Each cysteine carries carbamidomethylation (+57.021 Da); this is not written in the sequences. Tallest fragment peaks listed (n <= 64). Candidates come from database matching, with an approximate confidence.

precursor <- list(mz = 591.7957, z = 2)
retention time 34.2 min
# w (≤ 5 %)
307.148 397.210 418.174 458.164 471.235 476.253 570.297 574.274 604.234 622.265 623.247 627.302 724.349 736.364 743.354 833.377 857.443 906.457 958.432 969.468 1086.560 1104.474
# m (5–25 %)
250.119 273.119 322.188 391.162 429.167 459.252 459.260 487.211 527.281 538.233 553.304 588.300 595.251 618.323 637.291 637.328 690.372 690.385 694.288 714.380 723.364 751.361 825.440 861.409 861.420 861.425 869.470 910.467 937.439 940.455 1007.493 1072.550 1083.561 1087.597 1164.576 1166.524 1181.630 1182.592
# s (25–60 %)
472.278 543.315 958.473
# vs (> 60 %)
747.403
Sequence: TGNYGFAPDLK, probability 99%
Elemental formula: C54H79N13O17
Monoisotopic mass: 1181.5717 Da
Precursor mass error: +4.4 ppm
Share of listed intensity explained: 39%
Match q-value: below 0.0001
Measured neutral mass: 1181.577 Da
Order not shown by the fragments: T1-N3, P8-K11
Annotation: 273.119 (b3), 397.210 (int APDL), 418.174 (b4-H2O), 472.278 (y4), 543.315 (y5), 622.265 (b6-H2O), 623.247 (b6-NH3), 690.385 (y6), 694.288 (b7-NH3), 747.403 (y7), 910.467 (y8), 1007.493 (y9-NH3)

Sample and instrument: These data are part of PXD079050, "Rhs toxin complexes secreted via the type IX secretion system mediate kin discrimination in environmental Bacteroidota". Biological source: Chryseobacterium nematophagum. Sample conditions: material: culture supernatant (secreted proteins); time: overnight culture; extract: TCA precipitation. Digest: trypsin. MS/MS acquired on timsTOF HT.